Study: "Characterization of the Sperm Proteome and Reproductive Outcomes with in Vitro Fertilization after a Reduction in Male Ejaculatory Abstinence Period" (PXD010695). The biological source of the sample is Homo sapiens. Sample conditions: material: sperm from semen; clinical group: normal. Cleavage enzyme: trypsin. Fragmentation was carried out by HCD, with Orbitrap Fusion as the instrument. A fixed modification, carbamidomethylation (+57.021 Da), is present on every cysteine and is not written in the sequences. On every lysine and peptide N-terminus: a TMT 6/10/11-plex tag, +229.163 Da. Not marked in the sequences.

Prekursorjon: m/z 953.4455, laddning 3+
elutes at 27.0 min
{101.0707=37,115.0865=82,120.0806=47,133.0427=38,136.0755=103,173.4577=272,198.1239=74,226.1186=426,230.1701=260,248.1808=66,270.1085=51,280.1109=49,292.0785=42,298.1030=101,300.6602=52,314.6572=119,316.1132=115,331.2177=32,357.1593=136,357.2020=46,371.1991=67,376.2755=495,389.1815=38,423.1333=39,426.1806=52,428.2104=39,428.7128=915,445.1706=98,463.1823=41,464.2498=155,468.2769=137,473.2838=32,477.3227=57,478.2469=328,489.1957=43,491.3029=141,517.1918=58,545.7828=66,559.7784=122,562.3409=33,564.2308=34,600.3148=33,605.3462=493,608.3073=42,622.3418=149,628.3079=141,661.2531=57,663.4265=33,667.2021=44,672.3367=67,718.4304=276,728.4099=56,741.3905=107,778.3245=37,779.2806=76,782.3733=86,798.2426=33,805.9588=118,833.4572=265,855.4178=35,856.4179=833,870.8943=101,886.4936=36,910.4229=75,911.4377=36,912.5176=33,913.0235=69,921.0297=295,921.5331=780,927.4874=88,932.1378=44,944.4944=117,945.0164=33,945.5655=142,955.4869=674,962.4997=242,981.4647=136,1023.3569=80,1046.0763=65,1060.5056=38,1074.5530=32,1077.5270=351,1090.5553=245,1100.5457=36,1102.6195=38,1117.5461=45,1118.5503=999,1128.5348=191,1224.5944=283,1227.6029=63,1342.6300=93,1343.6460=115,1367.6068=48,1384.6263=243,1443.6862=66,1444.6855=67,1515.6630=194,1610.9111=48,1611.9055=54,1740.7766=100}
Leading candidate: THCIDVYPQMCFDEDINDK
Certainty: very strong
Runners-up: n/a
PTMs: only the fixed ones; Chemical formula: C117[13C]8H190N28[15N]2O40S3; Share of listed intensity explained: 67%; Bonds covered: 18 of 18; Observed mass: 2857.315 Da
Peaks accounted for:
376.2755	y_1 +K
491.3029	y_2 +D
605.3462	y_3 +N
718.4304	y_4 +I
833.4572	y_5 +D
962.4997	y_6 +E
1077.5270	y_7 +D
1224.5944	y_8 +F
1384.6263	y_9 +C
1515.6630	y_10 +M
1740.7766	y_12 +PQ
870.8943	y_12++
331.2177	b_1 +T
468.2769	b_2 +H
628.3079	b_3 +C
314.6572	b_3++
741.3905	b_4 +I
371.1991	b_4++
856.4179	b_5 +D
428.7128	b_5++
955.4869	b_6 +V
478.2469	b_6++
1118.5503	b_7 +Y
559.7784	b_7++
608.3073	b_8++ +P
672.3367	b_9++ +Q
944.4944	y_6-H2O
1060.5056	y_7-NH3
1367.6068	y_9-NH3
1100.5457	b_7-H2O
600.3148	a_3
927.4874	a_6
1090.5553	a_7
198.1239	int(PQ-CO)
226.1186	int(PQ)
292.0785	int(MC)
357.1593	int(PQM)
389.1815	int(YPQ)
423.1333	int(CFD)
517.1918	int(PQMC)
779.2806	int(PQMCFD)
101.0707	imm(Q)
120.0806	imm(F)
133.0427	imm(C(cam))
136.0755	imm(Y)
230.1701	cleaved tag